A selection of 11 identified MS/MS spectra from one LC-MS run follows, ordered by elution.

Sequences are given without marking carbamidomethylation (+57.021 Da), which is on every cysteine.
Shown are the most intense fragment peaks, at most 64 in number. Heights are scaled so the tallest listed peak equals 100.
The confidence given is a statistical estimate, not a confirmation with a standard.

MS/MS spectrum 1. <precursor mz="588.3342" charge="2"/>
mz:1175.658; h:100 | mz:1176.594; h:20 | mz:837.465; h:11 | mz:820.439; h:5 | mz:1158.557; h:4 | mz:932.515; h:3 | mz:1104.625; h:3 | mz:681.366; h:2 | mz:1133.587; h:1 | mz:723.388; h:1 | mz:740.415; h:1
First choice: APAVPPARPGSR
Match confidence: 90%
Also possible: nothing close
Modifications: none | Calculated monoisotopic mass: 1174.6571 Da | Taxon: Mus musculus | Measured neutral mass: 1174.654 Da | Order not shown by the fragments: P2-V4, P6-R12
Identified fragments:
723.388 y7-NH3
740.415 y7
820.439 y8-NH3
837.465 y8
1104.625 y11
1175.658 parent

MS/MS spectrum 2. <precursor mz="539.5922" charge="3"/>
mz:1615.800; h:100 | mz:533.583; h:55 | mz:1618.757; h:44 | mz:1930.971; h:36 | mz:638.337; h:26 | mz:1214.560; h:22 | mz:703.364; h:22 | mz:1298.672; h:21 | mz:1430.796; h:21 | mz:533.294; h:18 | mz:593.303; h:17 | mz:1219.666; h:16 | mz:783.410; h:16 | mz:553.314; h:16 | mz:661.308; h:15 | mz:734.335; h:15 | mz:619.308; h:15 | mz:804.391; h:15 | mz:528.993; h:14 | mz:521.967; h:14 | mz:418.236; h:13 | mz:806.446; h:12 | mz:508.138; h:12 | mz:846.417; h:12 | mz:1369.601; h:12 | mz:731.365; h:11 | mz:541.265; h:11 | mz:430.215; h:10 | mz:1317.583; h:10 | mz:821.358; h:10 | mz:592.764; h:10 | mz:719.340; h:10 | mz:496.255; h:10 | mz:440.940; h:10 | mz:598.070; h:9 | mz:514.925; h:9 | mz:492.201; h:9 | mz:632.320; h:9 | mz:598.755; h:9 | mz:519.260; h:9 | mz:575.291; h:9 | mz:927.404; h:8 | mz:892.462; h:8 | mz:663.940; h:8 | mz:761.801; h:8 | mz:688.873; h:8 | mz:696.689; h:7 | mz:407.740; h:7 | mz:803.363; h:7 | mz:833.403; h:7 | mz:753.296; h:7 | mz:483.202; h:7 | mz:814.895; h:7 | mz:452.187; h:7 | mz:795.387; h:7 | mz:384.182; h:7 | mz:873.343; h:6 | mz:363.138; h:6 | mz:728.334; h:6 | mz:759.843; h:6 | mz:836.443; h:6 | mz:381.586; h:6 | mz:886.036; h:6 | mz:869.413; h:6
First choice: REGPIGGESDSEEVR
Match confidence: 90%
Also possible: nothing close
Modifications: none | Calculated monoisotopic mass: 1615.7438 Da | Taxon: Mus musculus | Measured neutral mass: 1615.755 Da | Order not shown by the fragments: R1-I5, G6-E8, S11-R15
Identified fragments:
533.583 parent-H2O 3+
553.314 b5
593.303 b6-NH3
598.755 b12-H2O 2+
619.308 y5
734.335 y6
803.363 y7-H2O
821.358 y7

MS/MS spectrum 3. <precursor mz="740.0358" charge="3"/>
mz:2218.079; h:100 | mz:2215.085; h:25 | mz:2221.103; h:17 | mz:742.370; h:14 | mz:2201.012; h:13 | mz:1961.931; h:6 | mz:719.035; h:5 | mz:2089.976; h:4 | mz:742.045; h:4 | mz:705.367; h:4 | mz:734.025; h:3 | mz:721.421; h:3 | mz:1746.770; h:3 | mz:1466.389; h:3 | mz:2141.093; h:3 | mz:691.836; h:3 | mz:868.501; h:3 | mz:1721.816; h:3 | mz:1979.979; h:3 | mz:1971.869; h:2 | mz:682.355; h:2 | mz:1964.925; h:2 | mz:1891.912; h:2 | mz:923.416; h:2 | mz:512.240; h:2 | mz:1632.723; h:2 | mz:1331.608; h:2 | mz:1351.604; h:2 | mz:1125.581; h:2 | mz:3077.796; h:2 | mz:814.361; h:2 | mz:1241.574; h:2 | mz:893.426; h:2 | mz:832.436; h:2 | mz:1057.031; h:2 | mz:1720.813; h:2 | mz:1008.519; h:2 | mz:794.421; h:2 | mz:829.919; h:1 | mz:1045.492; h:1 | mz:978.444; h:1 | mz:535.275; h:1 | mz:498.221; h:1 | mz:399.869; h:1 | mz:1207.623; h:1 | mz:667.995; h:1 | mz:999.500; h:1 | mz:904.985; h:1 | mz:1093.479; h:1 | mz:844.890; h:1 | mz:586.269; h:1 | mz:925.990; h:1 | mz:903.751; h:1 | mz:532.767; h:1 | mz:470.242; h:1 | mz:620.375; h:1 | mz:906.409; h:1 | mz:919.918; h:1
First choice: KQIQFADDM[+15.9949]QEFTKFPTK
Match confidence: 90%
Also possible: nothing close
Modifications: oxidation on M9 | Calculated monoisotopic mass: 2217.0776 Da | Taxon: Mus musculus | Measured neutral mass: 2217.086 Da | Order not shown by the fragments: I3-Q4, F5-M9, Q10-E11, K14-K18
Identified fragments:
620.375 y5
721.421 y6
734.025 parent-H2O 3+
868.501 y7
1045.492 y17 2+
1093.479 b9
1125.581 y9
1720.813 y14
1721.816 y14 isotope
1961.931 y16
2089.976 y17
2218.079 parent

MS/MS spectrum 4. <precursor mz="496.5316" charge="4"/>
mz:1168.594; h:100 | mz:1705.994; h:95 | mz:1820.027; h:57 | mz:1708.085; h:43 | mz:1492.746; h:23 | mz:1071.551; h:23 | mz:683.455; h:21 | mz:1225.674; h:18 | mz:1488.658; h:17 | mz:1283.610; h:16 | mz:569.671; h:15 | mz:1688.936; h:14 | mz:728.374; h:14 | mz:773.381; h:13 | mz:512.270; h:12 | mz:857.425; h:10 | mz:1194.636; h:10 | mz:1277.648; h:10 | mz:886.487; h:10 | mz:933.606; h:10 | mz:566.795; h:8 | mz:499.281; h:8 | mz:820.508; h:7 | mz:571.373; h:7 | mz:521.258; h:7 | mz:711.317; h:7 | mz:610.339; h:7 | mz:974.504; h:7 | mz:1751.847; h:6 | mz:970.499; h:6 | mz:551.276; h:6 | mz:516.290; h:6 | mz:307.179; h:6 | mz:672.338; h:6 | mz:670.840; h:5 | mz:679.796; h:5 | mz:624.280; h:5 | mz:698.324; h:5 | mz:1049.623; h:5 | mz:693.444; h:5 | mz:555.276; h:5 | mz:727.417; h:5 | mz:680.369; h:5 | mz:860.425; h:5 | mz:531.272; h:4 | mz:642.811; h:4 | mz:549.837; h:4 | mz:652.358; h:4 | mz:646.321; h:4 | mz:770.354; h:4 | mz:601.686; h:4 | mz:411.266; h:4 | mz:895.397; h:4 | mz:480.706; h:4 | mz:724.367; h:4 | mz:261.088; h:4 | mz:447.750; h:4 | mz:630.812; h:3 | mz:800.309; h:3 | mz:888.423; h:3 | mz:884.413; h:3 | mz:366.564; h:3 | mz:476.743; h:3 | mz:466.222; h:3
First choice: YNPRDQLYLHIGLKPR
Match confidence: 90%
Also possible: nothing close
Modifications: none | Calculated monoisotopic mass: 1982.0850 Da | Measured neutral mass: 1982.097 Da | Order not shown by the fragments: P3-R4, D5-Y8, I11-R16
Identified fragments:
261.088 b2-NH3
531.272 b4
683.455 y6
820.508 y7
933.606 y8
1283.610 b10-NH3
1688.936 y14-NH3
1705.994 y14
1820.027 y15

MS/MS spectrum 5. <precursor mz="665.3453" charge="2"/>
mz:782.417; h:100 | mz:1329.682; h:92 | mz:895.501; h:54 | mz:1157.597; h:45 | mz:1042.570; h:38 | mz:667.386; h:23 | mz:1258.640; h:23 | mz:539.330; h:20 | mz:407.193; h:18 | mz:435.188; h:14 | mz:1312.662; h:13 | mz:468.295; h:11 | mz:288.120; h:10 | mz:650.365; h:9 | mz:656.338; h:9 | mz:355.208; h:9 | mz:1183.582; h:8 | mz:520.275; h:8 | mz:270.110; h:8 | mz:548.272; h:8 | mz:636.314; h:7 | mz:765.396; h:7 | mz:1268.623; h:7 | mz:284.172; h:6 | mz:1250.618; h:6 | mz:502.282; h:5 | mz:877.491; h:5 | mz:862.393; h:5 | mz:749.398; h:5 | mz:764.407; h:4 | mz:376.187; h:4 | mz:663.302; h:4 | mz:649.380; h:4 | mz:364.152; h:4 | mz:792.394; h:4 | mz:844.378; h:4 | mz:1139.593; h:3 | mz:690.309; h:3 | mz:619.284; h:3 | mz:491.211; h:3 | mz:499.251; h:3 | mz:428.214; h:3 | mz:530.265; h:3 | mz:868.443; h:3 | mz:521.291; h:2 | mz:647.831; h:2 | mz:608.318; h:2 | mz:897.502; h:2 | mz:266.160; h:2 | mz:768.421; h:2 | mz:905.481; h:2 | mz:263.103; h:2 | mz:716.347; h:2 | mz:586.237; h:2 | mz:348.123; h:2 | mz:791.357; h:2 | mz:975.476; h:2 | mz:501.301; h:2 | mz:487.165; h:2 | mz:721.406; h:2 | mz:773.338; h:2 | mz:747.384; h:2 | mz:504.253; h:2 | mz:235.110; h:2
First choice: ATDFIDQALAHK
Match confidence: 99%
Also possible: nothing close
Modifications: none | Calculated monoisotopic mass: 1328.6725 Da | Taxon: Mus musculus | Measured neutral mass: 1328.676 Da | Order not shown by the fragments: none
Identified fragments:
235.110 int DF-CO
263.103 int DF
266.160 y2-H2O
270.110 b3-H2O
284.172 y2
288.120 b3
355.208 y3
364.152 int TDF
376.187 int DFI
407.193 a4
428.214 int IDQA
435.188 b4
468.295 y4
491.211 int DFID
520.275 a5
530.265 b5-H2O
539.330 y5
548.272 b5
650.365 y6-NH3
656.338 parent-H2O 2+
663.302 b6
667.386 y6
764.407 y7-H2O
765.396 y7-NH3
773.338 b7-H2O
782.417 y7
791.357 b7
844.378 b8-H2O
862.393 b8
877.491 y8-H2O
895.501 y8
975.476 b9
1042.570 y9
1139.593 y10-H2O
1157.597 y10
1183.582 b11
1258.640 y11
1329.682 parent

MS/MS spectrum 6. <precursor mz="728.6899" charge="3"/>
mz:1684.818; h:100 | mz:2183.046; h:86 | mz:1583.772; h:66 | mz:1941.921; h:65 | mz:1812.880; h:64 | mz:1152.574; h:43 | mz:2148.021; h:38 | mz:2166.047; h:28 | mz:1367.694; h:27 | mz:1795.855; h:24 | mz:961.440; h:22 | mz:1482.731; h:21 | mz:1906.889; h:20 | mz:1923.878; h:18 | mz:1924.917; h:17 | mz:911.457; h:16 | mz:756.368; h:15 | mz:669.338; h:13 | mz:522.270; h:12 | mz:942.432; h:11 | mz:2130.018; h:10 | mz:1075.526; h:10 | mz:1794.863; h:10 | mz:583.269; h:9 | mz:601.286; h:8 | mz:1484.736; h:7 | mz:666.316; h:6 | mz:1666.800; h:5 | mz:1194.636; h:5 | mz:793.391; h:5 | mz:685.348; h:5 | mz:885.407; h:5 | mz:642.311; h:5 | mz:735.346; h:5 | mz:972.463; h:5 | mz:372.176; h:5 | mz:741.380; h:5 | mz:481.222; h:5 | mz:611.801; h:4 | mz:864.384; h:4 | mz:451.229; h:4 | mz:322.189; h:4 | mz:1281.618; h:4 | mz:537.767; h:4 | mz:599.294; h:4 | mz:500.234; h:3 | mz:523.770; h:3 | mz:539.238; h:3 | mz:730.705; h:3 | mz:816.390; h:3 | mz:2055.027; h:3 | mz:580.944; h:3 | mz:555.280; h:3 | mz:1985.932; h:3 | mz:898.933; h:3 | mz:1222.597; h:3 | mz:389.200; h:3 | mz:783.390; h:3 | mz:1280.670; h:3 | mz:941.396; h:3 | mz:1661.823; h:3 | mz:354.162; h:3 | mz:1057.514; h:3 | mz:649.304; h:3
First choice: ELEQTTDSKPLGESFAEFR
Match confidence: 99%
Also possible: nothing close
Modifications: none | Calculated monoisotopic mass: 2183.0382 Da | Taxon: Mus musculus | Measured neutral mass: 2183.048 Da | Order not shown by the fragments: P10-L11, F18-R19
Identified fragments:
322.189 y2
354.162 b3-H2O
372.176 b3
451.229 y3
500.234 b4
522.270 y4
583.269 b5-H2O
601.286 b5
669.338 y5
756.368 y6
783.390 y14-H2O 2+
885.407 y7
942.432 y8
1152.574 y10
1280.670 y11
1281.618 b12-H2O
1367.694 y12
1482.731 y13
1583.772 y14
1666.800 y15-H2O
1684.818 y15
1794.863 y16-H2O
1795.855 y16-NH3
1812.880 y16
1923.878 y17-H2O
1924.917 y17-NH3
1941.921 y17
2055.027 y18

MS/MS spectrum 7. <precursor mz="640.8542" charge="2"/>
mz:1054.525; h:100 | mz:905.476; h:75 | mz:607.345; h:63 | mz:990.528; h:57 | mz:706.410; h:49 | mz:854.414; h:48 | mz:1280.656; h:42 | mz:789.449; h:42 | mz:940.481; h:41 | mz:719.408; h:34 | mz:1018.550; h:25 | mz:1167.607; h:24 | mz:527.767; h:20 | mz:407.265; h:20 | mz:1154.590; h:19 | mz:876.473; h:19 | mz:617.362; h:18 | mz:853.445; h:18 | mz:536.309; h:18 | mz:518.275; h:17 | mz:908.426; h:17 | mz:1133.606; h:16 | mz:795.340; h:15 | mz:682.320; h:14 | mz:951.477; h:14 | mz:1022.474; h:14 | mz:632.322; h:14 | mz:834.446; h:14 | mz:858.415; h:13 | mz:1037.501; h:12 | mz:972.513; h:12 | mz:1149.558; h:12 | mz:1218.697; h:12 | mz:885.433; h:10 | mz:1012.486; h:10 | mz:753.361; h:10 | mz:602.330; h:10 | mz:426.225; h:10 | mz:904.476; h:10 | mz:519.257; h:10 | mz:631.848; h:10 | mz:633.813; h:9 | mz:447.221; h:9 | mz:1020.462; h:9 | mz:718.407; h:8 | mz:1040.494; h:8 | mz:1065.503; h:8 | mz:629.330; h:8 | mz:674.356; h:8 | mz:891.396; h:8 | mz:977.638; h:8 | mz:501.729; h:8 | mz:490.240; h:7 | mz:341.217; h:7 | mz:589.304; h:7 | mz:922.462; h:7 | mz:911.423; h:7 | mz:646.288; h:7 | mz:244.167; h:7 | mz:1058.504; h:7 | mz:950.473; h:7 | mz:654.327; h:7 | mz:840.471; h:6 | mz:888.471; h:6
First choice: LINSM[+15.9949]VAEFLK
Match confidence: 99%
Also possible: nothing close
Modifications: oxidation on M5 | Calculated monoisotopic mass: 1279.6846 Da | Taxon: Mus musculus | Measured neutral mass: 1279.694 Da | Order not shown by the fragments: F9-K11
Identified fragments:
341.217 b3
407.265 y3
447.221 int VAEF
519.257 y9-NH3 2+
527.767 y9 2+
536.309 y4
607.345 y5
631.848 parent-H2O 2+
674.356 b6
706.410 y6
789.449 y7-CH4SO
853.445 y7
922.462 y8-H2O
940.481 y8
990.528 y9-CH4SO
1037.501 y9-NH3
1054.525 y9
1167.607 y10

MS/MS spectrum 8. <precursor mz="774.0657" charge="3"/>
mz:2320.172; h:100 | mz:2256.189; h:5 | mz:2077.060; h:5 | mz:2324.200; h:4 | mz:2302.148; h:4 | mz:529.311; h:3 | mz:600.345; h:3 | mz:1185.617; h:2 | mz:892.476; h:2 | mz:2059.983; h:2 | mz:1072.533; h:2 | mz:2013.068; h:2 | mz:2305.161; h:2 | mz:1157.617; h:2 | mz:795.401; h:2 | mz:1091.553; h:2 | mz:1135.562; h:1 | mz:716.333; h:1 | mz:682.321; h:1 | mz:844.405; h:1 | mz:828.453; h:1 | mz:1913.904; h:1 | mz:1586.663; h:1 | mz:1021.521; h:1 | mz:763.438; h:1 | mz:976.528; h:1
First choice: KDPEM[+15.9949]VKDIINEEEVQFLK
Match confidence: 90%
Also possible: nothing close
Modifications: oxidation on M5 | Calculated monoisotopic mass: 2319.1668 Da | Taxon: Mus musculus | Measured neutral mass: 2319.175 Da | Order not shown by the fragments: K1-D2, P3-V6, K7-I9, E14-Q16, F17-K19
Identified fragments:
716.333 b6
763.438 y6
892.476 y7
1021.521 y8
1072.533 b9
1135.562 y9
1157.617 a10
1185.617 b10
1913.904 b16
2077.060 y17
2320.172 parent

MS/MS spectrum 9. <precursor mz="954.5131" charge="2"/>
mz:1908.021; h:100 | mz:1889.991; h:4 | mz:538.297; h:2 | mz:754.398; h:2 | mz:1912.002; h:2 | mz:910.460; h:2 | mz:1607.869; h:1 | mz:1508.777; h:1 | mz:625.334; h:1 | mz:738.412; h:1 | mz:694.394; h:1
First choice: STLVHSLFLTDLYKDR
Match confidence: 90%
Also possible: nothing close
Modifications: none | Calculated monoisotopic mass: 1907.0153 Da | Measured neutral mass: 1907.012 Da | Order not shown by the fragments: S1-V4, F8-L9, T10-D11, L12-R16
Identified fragments:
538.297 b5
625.334 b6
694.394 y5
738.412 b7
754.398 y12 2+
910.460 y7
1908.021 parent

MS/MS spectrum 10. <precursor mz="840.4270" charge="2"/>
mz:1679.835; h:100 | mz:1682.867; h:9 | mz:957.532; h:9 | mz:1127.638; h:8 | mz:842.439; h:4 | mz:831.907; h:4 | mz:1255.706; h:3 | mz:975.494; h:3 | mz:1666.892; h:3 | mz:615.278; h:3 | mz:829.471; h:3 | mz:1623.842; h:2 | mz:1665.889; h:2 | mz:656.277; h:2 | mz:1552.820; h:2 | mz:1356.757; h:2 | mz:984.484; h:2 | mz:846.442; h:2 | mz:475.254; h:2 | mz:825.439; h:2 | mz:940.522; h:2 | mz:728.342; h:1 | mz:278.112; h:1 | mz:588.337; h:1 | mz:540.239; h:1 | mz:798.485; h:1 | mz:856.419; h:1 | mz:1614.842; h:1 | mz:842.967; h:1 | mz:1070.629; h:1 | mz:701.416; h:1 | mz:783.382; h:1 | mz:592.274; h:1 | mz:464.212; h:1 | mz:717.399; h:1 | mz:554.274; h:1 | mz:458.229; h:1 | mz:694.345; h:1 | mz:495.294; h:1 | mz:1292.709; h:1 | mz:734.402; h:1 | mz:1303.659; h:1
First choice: YNVSQLEEWLRDK
Match confidence: 90%
Also possible: nothing close
Modifications: none | Calculated monoisotopic mass: 1678.8315 Da | Taxon: Mus musculus | Measured neutral mass: 1678.839 Da | Order not shown by the fragments: Y1-N2, W9-K13
Identified fragments:
278.112 b2
464.212 b4
592.274 b5
717.399 y5
831.907 parent-NH3 2+
846.442 y6
975.494 y7
1303.659 y10
1679.835 parent

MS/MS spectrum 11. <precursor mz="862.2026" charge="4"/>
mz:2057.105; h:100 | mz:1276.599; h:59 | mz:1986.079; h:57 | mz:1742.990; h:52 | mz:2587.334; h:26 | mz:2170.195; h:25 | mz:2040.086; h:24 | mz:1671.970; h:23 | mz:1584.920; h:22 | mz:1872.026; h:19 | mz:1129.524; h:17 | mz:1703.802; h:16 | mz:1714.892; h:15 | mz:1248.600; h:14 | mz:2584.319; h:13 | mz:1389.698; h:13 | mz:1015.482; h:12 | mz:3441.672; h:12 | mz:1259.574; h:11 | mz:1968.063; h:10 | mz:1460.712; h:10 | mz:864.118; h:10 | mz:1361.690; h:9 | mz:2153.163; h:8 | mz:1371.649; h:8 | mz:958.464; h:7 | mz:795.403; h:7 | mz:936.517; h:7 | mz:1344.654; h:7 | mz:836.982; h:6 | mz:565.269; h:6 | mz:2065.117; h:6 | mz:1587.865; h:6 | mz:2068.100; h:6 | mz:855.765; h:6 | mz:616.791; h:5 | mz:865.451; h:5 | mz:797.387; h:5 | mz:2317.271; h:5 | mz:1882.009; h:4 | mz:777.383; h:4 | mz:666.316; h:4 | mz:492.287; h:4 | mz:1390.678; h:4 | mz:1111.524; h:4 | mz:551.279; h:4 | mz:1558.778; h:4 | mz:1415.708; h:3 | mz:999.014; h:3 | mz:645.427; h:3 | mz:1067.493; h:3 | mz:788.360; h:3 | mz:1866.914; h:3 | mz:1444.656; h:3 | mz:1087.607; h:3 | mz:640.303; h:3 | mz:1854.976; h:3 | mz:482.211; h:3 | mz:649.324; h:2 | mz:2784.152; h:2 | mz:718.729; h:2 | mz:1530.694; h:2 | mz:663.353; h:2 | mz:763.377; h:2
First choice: LHLQSTDYGNFLANEASPLTVSVIDDKLKEK
Match confidence: 90%
Also possible: nothing close
Modifications: none | Calculated monoisotopic mass: 3444.7777 Da | Taxon: Mus musculus | Measured neutral mass: 3444.781 Da | Order not shown by the fragments: L1-Q4, S5-D7, P18-D26, K27-K31
Identified fragments:
492.287 b4
565.269 b10 2+
645.427 y5
663.353 b6-NH3
777.383 b7-H2O
795.403 b7
936.517 y17 2+
958.464 b8
1015.482 b9
1111.524 b10-H2O
1129.524 b10
1248.600 a11
1259.574 b11-NH3
1276.599 b11
1361.690 a12
1371.649 b12-H2O
1389.698 b12
1460.712 b13
1584.920 y14
1671.970 y15
1703.802 b15
1742.990 y16
1854.976 y17-NH3
1872.026 y17
1968.063 y18-H2O
1986.079 y18
2040.086 y19-NH3
2057.105 y19
2153.163 y20-NH3
2170.195 y20
2317.271 y21

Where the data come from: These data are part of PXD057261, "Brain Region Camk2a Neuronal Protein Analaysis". Organism of origin: Mus musculus. Camk2a+ excitatory neurons in mice were labelled in vivo with a cell-type-specific BONCAT tool (mutant PheRS expressed under Camk2a-Cre), brain regions were dissected, and labelled nascent proteins were enriched and analysed by LC-MS. These runs compare cortex from a BONCAT transgenic mouse with a wild-type background control to identify labelled neuronal proteins. Sample conditions: extract: BONCAT-labelled protein enrichment (DBCO beads). enzyme=trypsin. Acquisition was done on timsTOF Pro.